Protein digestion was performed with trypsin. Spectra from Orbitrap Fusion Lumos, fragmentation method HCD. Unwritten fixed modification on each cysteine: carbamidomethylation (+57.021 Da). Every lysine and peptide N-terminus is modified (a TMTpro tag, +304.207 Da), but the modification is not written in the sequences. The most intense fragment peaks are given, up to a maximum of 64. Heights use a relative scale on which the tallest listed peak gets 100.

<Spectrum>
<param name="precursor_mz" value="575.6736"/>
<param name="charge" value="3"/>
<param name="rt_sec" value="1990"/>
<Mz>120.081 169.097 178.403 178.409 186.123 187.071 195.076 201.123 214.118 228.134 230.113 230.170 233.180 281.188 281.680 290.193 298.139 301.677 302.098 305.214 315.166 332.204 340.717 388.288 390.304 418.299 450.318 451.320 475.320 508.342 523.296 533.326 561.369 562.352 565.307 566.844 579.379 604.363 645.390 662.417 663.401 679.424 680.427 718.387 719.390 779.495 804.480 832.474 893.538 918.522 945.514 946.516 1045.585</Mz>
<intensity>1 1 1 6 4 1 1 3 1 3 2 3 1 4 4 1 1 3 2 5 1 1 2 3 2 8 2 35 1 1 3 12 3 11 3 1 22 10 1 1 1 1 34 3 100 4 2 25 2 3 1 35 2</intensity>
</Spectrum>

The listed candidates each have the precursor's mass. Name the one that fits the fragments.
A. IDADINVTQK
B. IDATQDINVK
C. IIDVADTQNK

Candidate A: IDADINVTQK.

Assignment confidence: 0.99
Peak annotations: 451.320 is y1; 579.379 is y2; 290.193 is y2++; 680.427 is y3; 340.717 is y3++; 779.495 is y4; 893.538 is y5; 418.299 is b1; 533.326 is b2; 604.363 is b3; 719.390 is b4; 832.474 is b5; 946.516 is b6; 1045.585 is b7; 561.369 is y2-H2O; 562.352 is y2-NH3; 281.680 is y2-NH3++; 662.417 is y3-H2O; 663.401 is y3-NH3; 332.204 is y3-NH3++; 390.304 is a1; 804.480 is a5; 918.522 is a6; 186.123 is internal-NV-CO; 187.071 is internal-DA; 201.123 is internal-VT; 214.118 is internal-NV; 228.134 is internal-IN; 230.113 is internal-TQ; 302.098 is internal-DAD; 315.166 is internal-NVT; 305.214 is tag ion